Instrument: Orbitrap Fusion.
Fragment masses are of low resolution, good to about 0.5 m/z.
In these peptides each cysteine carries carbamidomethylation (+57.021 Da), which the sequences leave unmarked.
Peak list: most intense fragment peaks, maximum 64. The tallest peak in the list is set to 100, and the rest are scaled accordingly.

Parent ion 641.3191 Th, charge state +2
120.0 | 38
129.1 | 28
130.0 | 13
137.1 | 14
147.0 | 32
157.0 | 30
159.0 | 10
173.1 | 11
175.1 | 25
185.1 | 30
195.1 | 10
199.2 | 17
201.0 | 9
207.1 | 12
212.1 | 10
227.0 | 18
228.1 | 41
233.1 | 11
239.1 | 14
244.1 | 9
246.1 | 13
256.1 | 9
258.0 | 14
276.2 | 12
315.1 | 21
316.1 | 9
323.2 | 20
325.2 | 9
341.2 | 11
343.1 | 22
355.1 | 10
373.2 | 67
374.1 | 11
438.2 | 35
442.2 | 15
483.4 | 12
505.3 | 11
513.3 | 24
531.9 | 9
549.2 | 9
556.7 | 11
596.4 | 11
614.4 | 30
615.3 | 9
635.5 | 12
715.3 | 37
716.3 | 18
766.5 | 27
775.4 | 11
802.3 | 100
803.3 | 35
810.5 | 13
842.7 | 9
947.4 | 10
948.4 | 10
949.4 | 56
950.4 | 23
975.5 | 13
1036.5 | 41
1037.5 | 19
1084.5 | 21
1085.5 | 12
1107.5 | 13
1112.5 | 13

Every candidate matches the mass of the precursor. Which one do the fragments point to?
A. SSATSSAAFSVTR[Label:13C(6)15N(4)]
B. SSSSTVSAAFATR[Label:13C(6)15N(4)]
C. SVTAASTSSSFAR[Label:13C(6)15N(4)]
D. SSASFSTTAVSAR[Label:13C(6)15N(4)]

Choose D, SSASFSTTAVSAR[Label:13C(6)15N(4)]. Matched ions (b and y): 6 for A, 5 for B, 2 for C and 13 for D.

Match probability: 99%
Assigned peaks: 802.3 y_8 | 949.4 y_9 | 1036.5 y_10 | 228.1 b_3-18 | 120.0 F immonium | 715.3 y_7 | 803.3 y_8 13C | 147.0 a_2 | 185.1 y_1 | 157.0 b_2-18 | 614.4 y_6 | 175.1 b_2 | 513.3 y_5 | 950.4 y_9 13C | 343.1 y_3 | 315.1 b_4-18 | 1037.5 y_10 13C | 716.3 y_7 13C | 442.2 y_4 | 239.1 y_2-17 | 246.1 b_3 | 1107.5 y_11 | 549.2 b_6-18 | 615.3 y_6 13C | 256.1 y_2 | 325.2 y_3-18